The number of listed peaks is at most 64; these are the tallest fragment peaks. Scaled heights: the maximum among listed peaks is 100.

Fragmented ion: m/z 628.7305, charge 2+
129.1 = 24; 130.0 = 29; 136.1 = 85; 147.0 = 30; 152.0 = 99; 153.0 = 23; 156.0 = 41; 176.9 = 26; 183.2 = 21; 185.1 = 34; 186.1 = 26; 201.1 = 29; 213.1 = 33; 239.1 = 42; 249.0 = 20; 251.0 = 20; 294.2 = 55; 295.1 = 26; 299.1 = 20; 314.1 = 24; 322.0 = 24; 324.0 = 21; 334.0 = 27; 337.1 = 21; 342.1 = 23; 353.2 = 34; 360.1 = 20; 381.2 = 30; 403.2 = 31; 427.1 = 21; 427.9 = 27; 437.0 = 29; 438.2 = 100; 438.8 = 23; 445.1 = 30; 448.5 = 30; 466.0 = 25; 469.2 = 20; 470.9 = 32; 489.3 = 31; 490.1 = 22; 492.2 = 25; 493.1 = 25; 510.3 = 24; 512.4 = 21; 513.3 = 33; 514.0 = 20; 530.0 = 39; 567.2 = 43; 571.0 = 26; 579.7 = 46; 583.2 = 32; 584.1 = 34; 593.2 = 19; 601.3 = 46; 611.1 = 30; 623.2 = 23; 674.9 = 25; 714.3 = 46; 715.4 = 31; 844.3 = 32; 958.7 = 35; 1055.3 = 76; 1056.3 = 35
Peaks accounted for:
- y4, 438.2
- y2, 294.2
- y6, 714.3
- parent-98^2+, 579.7
- y5, 567.2
- y3, 381.2
- y1, 147.0
- b4-98, 445.1
- b2-98, 201.1
- y1-17, 130.0
- y1-18, 129.1
- b2, 299.1
Proposed sequence: MS[Phospho]DEFEGSFK
Confidence: 0.99
Modified residues: phosphorylation on S2 | Calculated monoisotopic mass: 1255.4468 Da | Intensity explained: 23% | Protein: Bcl2-associated agonist of cell death (Bad, Q61337) | Position in protein: 154-163 | Taxon: Mus musculus | Neutral mass: 1255.446 Da | Residues the ladder does not order: M1-S2, D3-E4

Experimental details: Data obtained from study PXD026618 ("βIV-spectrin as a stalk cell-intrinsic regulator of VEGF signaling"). The sample under study is from Mus musculus. Recorded for this sample: material: endothelial cells; extract: phosphopeptide enrichment, TiO2. For these measurements the instrument was Orbitrap Fusion Lumos. Expect fragment mass errors of up to 0.5 m/z.